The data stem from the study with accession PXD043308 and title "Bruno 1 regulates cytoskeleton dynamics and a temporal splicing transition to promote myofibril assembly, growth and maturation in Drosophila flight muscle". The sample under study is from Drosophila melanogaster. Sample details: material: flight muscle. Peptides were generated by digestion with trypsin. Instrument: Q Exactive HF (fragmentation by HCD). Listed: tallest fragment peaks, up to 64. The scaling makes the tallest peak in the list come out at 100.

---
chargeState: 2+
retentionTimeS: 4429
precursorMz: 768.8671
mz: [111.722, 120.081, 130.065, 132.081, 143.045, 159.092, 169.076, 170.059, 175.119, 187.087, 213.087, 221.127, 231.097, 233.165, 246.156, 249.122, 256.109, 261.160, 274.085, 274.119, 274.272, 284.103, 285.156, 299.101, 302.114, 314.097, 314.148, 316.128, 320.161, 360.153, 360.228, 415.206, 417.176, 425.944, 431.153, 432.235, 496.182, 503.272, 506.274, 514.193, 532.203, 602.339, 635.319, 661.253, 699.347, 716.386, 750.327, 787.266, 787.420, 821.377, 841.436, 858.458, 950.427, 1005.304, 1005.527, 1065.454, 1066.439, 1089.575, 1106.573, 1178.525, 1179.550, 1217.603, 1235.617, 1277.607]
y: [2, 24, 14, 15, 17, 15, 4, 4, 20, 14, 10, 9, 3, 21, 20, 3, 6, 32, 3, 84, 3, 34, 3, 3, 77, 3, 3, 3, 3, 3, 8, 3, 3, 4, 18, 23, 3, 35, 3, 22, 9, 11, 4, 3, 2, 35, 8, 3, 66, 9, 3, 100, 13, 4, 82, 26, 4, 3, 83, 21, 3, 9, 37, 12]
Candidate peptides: {"DWETFAANVAWAR": "99%"}
PTMs: none
Calculated mass: 1535.7157 Da
Precursor error: +2.5 ppm
Matched intensity: 75%
Backbone bonds with an ion: 11 of 12
Protein: Larval serum protein 1 beta chain (Lsp1beta, P11996)
Species: Drosophila melanogaster
Measured neutral mass: 1535.720 Da
Order not fixed by the main ion series: D1-W2
Annotated peaks: 120.081 imm. F, 159.092 imm. W, 175.119 y1+, 213.087 internal ET-H2O, 221.127 internal TF-CO, 231.097 internal ET, 246.156 y2+, 249.122 internal TF, 274.119 a2+, 284.103 b2-H2O+, 285.156 internal ANV, 302.114 b2+, 316.128 internal WE, 320.161 internal TFA, 415.206 y3-NH3+, 417.176 internal WET, 431.153 b3+, 432.235 y3+, 503.272 y4+, 514.193 b4-H2O+, 532.203 b4+, 602.339 y5+, 716.386 y6+, 787.420 y7+, 841.436 y8-NH3+, 858.458 y8+, 1005.527 y9+, 1106.573 y10+, 1217.603 y11-H2O+, 1235.617 y11+
Probable second peptide in the scan: LFVLDEADEMLSR/2 at m/z 769.38, with 261.160 b2+, 360.228 b3+, 506.274 y4+, 635.319 y5+, 821.377 y7+, 950.427 y8+, 1065.454 y9+, 1277.607 y11+